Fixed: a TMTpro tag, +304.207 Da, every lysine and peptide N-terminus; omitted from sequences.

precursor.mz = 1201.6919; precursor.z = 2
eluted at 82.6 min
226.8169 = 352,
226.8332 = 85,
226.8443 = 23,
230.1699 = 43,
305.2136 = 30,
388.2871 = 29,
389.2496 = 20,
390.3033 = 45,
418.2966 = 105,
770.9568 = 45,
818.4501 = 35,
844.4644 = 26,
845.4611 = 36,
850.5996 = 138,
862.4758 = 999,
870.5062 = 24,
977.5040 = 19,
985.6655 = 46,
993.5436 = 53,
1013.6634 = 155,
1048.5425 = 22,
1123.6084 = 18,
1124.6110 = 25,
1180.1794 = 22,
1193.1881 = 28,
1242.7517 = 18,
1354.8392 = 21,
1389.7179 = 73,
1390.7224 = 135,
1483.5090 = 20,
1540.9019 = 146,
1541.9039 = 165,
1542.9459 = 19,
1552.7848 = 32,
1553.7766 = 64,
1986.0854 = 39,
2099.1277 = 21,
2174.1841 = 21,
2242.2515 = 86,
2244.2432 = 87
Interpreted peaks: 389.25 (y3 +LTR), 862.48 (y7), 977.50 (y8 +D), 1048.54 (y9 +A), 1389.72 (y12 +PML), 1552.78 (y13 +Y), 418.30 (b1 +I), 850.60 (b2 +K), 1013.66 (b3 +Y), 1354.84 (b6 +PML), 1540.90 (b8 +AD), 770.96 (b8²⁺), 844.46 (y7-H2O), 390.30 (a1), 985.67 (a3), 305.21 (tag ion), 1541.90 (b8 iso1)
Plausible peptides:
  IKYPMLADPTFQLTR [99%]
Formula: C99[13C]14H182N22[15N]4O28S
Explained intensity: 62%
Bond coverage: 7 of 14
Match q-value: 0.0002
Protein: Alkyl hydroperoxide reductase C (ahpC, Q6MK92)
Residues: 93-107
Observed mass: 2401.369 Da
Order taken from the database: P4-L6, P9-Q12, L13-R15

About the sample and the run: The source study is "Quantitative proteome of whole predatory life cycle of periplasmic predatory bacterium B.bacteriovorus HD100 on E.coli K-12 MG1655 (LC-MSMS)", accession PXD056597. The sample under study is from Bdellovibrio bacteriovorus HD100. Conditions of this sample: strain: HD100 and K-12 MG1655; material: cell pellet; genotype: wild type; medium: Ca/HEPES buffer. Digestion: trypsin. Instrument | Orbitrap Fusion Lumos.